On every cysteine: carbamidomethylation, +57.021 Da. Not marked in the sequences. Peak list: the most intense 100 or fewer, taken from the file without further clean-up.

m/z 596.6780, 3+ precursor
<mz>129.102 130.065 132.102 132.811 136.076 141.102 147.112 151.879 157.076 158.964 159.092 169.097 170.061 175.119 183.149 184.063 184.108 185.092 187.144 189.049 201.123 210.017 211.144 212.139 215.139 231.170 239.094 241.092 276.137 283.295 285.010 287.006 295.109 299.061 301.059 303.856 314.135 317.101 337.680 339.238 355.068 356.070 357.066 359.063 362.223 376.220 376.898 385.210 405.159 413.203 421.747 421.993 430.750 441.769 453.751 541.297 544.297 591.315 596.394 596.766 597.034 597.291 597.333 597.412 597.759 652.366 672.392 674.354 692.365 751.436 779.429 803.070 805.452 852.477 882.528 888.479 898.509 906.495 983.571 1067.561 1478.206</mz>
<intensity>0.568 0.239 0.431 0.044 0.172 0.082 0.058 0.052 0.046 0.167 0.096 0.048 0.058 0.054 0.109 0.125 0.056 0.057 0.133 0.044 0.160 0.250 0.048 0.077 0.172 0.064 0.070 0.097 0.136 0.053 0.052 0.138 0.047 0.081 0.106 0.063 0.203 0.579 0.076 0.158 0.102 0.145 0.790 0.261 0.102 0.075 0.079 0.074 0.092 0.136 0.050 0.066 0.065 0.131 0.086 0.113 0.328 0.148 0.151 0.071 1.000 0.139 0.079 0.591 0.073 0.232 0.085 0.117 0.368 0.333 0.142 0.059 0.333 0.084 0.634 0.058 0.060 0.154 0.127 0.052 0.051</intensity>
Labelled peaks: y1+ 132.102; b2-CH4SO+ 212.139; y2+ 231.170; b2+ 276.137; int PTD 314.135; b6-H2O++ 337.680; int PLK 339.238; int PTDV 413.203; y8++ 441.769; b8++ 453.751; y5+ 544.297; b5+ 591.315; int PLKPTD 652.366; y6+ 672.392; b6-H2O+ 674.354; b6+ 692.365; b14++ 779.429; b7+ 805.452; y8+ 882.528; b8-H2O+ 888.479; b8+ 906.495; y9+ 983.571
Candidate: M[+15.9949]KTTLTLTPLKPTDVL
Reliability: firm
Other possibilities: none in contention
Modifications: oxidation on M1; Molecular formula: C80H142N18O25S; Theoretical neutral mass: 1787.0114 Da; Mass error: +0.4 ppm; Share of listed intensity explained: 32%; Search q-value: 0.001; Protein match: Uncharacterized protein (NVIE_016740, A0A060HS03); Protein's organism: Nitrososphaera viennensis; Measured neutral mass: 1787.012 Da; Peptide ends: one end was not made by the enzyme; Residues whose order the peaks leave open: M1-K2, T3-L5, P9-L10, P12-D14

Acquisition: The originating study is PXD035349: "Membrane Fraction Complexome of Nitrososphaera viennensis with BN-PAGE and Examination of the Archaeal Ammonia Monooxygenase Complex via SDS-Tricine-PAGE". The material is from Nitrososphaera viennensis EN76. Sample details: strain: EN76; material: membrane fraction; medium: freshwater medium with ammonium chloride and pyruvate; setting: continuous bioreactor culture; extract: n-dodecyl-beta-D-maltoside solubilised membrane proteins, gel bands. The proteins underwent trypsin digestion. Which instrument? Q Exactive HF. Processing: isotope clusters collapsed and converted to charge 1; other peaks left as measured.